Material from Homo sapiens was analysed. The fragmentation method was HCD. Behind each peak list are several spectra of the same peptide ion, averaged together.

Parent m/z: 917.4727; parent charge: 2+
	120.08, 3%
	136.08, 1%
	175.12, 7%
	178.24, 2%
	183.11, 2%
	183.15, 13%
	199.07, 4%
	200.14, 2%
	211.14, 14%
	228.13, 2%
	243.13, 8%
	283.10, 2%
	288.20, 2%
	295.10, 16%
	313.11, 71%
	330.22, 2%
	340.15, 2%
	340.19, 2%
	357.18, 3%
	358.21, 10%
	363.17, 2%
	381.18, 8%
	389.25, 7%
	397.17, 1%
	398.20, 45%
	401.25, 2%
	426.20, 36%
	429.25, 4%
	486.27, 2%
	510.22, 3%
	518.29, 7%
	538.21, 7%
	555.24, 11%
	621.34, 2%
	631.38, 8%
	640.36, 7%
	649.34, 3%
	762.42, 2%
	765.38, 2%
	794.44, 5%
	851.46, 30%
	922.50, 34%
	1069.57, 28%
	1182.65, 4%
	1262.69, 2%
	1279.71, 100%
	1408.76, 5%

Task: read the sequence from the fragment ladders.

Precursor record: m/z 917.4727 | charge 2+ | neutral mass 1832.931 Da.

In the y series, reading runs from the C-terminus and begins at water plus a proton (19.018):
y1 175.12: +156.10 = R
y2 288.20: +113.08 = L/I
y3 389.25: +101.05 = T
y4 518.29: +129.04 = E
y5 631.38: +113.09 = L/I
y6 794.44: +163.06 = Y
y7 851.46: +57.02 = G
y8 922.50: +71.04 = A
y9 1069.57: +147.07 = F
y10 1182.65: +113.08 = L/I
y11 1279.71: +97.06 = P
y12 1408.76: +129.05 = E
Gap from the last y ion to MH+: 425.18 = an unread stretch

b ions in order from the N-terminus, measured from a proton (1.007):
b(n) 199.07: +198.06 = an unread stretch
b(n) 313.11: +114.04 = N
b(n) 426.20: +113.09 = L/I
b(n) 555.24: +129.04 = E
b(n) 765.38: +210.14 = a gap, perhaps L/I + P

Putting the steps together: [198.06 Da]NLEPLFAGYLETLR. This is not a full sequence. Read L as L or I.

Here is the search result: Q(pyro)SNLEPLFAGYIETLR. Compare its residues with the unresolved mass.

- Q(pyro)S: calculated 198.064, observed 198.06
The whole peptide comes to 1832.931 Da, against 1832.931 measured.

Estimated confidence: high, 99%
Assignments:
Imm-F 120.08
Imm-Y 136.08
y1 175.12
internal PL-CO 183.15
b2 199.07
internal NL-CO 200.14
internal PL 211.14
internal NL 228.13
internal LE 243.13
y2 288.20
b3-H2O 295.10
b3 313.11
internal LEP 340.19
internal NLE 357.18
internal PLF 358.21
y3 389.25
a4 398.20
b4 426.20
internal PLFA 429.25
internal PLFAG 486.27
y4 518.29
b5-NH3 538.21
b5 555.24
y5 631.38
y11++ 640.36
internal PLFAGY 649.34
b7 765.38
y6 794.44
y7 851.46
y8 922.50
y9 1069.57
y10 1182.65
y11-NH3 1262.69
y11 1279.71
y12 1408.76